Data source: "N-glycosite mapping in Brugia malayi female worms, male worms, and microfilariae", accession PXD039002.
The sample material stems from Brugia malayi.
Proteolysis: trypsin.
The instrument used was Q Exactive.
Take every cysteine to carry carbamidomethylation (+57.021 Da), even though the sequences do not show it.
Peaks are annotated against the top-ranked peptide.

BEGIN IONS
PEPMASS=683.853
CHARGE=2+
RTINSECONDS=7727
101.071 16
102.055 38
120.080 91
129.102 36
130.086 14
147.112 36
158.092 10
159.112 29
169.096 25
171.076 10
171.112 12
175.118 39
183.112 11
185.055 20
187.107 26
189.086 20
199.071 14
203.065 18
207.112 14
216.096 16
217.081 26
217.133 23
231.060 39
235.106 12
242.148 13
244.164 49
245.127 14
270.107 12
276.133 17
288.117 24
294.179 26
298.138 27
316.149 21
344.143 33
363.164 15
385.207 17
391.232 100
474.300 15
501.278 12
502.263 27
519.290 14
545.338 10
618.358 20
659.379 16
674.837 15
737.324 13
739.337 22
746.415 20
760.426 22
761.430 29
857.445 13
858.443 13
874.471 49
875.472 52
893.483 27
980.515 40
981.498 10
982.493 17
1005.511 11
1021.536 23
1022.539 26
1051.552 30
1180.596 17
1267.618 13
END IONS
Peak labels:
147.112	y1
294.179	y2
391.232	y3
519.290	y4
618.358	y5
746.415	y6
893.483	y7
980.515	y8
1051.552	y9
1180.596	y10
1267.618	y11
187.107	b2
316.149	b3
129.102	y1-H2O
130.086	y1-NH3
501.278	y4-H2O
502.263	y4-NH3
169.096	b2-H2O
298.138	b3-H2O
159.112	a2
189.086	internal SE-CO
199.071	internal SE-H2O
207.112	internal SF-CO
217.081	internal SE
217.133	internal PF-CO
235.106	internal SF
245.127	internal PF
270.107	internal SEA-H2O
276.133	internal FQ
288.117	internal SEA
363.164	internal SFQ
101.071	Imm-Q
102.055	Imm-E
120.080	Imm-F
Best hit: VSEASFQVQPFK
Confidence in the match: 99%
PTMs: none
Calculated monoisotopic mass: 1365.6929 Da
Explained intensity: 58%
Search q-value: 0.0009
Measured neutral mass: 1365.691 Da
Stretches of unproven order: none